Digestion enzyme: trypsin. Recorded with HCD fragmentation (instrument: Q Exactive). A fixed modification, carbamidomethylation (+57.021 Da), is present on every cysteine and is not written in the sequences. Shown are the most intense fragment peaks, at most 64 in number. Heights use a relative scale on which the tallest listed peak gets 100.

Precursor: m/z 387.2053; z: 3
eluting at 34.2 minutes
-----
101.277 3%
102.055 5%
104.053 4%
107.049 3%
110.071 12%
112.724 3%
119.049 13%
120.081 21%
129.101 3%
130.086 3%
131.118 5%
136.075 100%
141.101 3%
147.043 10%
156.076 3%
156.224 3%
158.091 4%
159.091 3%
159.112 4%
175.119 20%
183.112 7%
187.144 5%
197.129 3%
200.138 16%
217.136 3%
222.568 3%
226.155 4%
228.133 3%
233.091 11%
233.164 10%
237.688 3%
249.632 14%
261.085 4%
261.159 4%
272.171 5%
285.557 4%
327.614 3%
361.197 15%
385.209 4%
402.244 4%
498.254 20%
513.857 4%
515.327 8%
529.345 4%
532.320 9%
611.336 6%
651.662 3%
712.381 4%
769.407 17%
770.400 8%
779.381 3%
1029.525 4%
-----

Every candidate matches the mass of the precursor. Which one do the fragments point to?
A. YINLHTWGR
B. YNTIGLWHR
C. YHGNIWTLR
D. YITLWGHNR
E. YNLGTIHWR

E, i.e. YNLGTIHWR. Matched b and y ions per candidate: 3 for A, 4 for B, 1 for C, 1 for D and 8 for E.

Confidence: confident
Ion assignments: 136.075 [Imm-Y], 498.254 [y3], 175.119 [y1], 769.407 [y6], 200.138 [int. NL-CO], 361.197 [y2], 249.632 [y3++], 110.071 [Imm-H], 611.336 [y4], 712.381 [y5], 385.209 [y6++], 158.091 [y1-NH3], 261.085 [b2-NH3], 228.133 [int. NL], 159.091 [Imm-W]